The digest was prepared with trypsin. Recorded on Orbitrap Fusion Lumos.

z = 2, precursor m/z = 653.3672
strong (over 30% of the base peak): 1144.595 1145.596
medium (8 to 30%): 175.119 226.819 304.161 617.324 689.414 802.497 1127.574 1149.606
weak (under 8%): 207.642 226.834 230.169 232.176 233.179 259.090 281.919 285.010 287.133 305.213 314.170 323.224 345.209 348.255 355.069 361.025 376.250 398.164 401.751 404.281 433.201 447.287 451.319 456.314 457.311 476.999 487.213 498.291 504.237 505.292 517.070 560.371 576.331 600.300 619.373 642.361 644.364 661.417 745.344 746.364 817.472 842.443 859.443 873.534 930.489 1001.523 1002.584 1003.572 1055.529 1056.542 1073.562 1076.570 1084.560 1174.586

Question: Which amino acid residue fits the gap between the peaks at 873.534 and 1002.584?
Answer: The interval measures 129.050 and matches glutamate (E), residue mass 129.043.

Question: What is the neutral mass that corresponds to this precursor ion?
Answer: Mass (neutral) 1304.720 Da, computed as (m/z − 1.00728) × 2.

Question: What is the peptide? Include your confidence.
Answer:
#1 (+304.21)-AALELAEQ(+0.98)R (0.99)

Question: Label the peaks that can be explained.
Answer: 175.119 is y1; 304.161 is y2; 433.201 is y3; 504.237 is y4; 617.324 is y5; 746.364 is y6; 859.443 is y7; 930.489 is y8; 376.250 is b1; 447.287 is b2; 560.371 is b3; 689.414 is b4; 802.497 is b5; 873.534 is b6; 1002.584 is b7; 287.133 is y2-NH3; 487.213 is y4-NH3; 600.300 is y5-NH3; 348.255 is a1; 661.417 is a4; 644.364 is parent-H2O^2; 314.170 is internal ALE; 305.213 is whole tag

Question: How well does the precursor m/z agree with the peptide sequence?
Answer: The m/z should be 653.3703 in theory, so the error is -4.8 ppm.

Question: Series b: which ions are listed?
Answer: b1, b2, b3, b4, b5, b6 and b7.